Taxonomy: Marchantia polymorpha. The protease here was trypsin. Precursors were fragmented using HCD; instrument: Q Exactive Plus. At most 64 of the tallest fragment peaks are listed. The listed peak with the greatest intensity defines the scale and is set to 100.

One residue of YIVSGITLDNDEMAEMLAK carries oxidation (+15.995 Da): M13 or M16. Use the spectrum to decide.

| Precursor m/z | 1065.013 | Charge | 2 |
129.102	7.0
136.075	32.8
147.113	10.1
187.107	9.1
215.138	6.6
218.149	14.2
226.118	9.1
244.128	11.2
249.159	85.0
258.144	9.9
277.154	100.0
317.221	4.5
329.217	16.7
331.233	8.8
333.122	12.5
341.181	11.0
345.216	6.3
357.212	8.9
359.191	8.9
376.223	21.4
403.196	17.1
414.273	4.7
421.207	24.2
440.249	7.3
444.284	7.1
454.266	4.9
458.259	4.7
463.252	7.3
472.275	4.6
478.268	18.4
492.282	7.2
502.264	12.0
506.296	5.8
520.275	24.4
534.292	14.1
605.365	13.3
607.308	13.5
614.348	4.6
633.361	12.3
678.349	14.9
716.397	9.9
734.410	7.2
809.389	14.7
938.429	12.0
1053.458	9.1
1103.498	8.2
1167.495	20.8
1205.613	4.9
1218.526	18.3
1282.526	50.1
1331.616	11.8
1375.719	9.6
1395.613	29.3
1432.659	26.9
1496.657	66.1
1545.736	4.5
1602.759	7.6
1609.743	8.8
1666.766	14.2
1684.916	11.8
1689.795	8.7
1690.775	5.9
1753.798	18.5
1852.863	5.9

Site: M16. Peptide: YIVSGITLDNDEMAEM[Oxidation]LAK. When tested against y4 at 478.268, y5 at 607.308 and y6 at 678.349, the placement at M16 holds and the placement at M13 does not.

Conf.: 99%
Assigned peaks: 129.102 is y1-H2O; 136.075 is imm Y; 147.113 is y1; 187.107 is int VS; 215.138 is int IT; 218.149 is y2; 226.118 is int VSG-H2O; 244.128 is int VSG; 249.159 is a2; 258.144 is int SGI; 277.154 is b2; 331.233 is y3; 357.212 is int IVSG; 359.191 is int SGIT; 376.223 is b3; 414.273 is y4-CH4SO; 463.252 is b4; 478.268 is y4; 492.282 is a5; 502.264 is b5-H2O; 520.275 is b5; 605.365 is a6; 607.308 is y5; 614.348 is y6-CH4SO; 633.361 is b6; 678.349 is y6; 716.397 is b7-H2O; 734.410 is b7; 809.389 is y7; 938.429 is y8; 1053.458 is y9; 1103.498 is y10-CH4SO; 1167.495 is y10; 1218.526 is y11-CH4SO; 1282.526 is y11; 1331.616 is y12-CH4SO; 1395.613 is y12; 1432.659 is y13-CH4SO; 1496.657 is y13; 1545.736 is y14-CH4SO; 1602.759 is y15-CH4SO; 1609.743 is y14; 1666.766 is y15; 1689.795 is y16-CH4SO; 1753.798 is y16; 1852.863 is y17
Probable second peptide in the scan: NAM[Oxidation]LPLVAVNTTAGTAAELTR, charge 2, m/z 1065.56; its peaks: 333.122 is b3; 1205.613 is y12; 1375.719 is y14; 1684.916 is y17